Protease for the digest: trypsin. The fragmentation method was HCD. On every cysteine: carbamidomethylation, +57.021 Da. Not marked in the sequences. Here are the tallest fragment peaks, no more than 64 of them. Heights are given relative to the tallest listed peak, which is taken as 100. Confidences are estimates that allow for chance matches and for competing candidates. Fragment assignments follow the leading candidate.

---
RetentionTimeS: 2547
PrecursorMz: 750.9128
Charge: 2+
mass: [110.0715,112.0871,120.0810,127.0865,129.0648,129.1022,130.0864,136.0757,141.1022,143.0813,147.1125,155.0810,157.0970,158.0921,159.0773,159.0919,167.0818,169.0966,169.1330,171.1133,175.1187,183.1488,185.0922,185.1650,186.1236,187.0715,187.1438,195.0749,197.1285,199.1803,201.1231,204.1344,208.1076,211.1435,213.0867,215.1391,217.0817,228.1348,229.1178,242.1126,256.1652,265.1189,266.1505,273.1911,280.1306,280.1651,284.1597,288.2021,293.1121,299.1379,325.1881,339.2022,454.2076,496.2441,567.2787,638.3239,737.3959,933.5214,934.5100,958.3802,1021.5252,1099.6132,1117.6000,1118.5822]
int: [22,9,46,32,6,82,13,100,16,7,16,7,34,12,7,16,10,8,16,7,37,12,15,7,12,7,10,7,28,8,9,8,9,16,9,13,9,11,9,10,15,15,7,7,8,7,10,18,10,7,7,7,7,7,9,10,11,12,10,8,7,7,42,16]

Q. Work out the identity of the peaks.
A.
175.12: y1
638.32: y6
737.40: y7
933.52: y9
1117.60: y11
157.10: b2
256.17: b3
158.09: y1-NH3
129.10: a2
266.15: int SPV-H2O
284.16: int SPV
325.19: int VQP
112.09: imm(R-NH3)
120.08: imm(F)

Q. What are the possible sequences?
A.
- VGVQPSPVVAAFSSR (99%)

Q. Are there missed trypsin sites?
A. No, none.

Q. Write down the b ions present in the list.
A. b2 and b3.

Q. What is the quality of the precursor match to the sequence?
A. The computed m/z is 750.9121; the error is therefore +0.9 ppm.

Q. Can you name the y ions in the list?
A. y1, y6, y7, y9 and y11.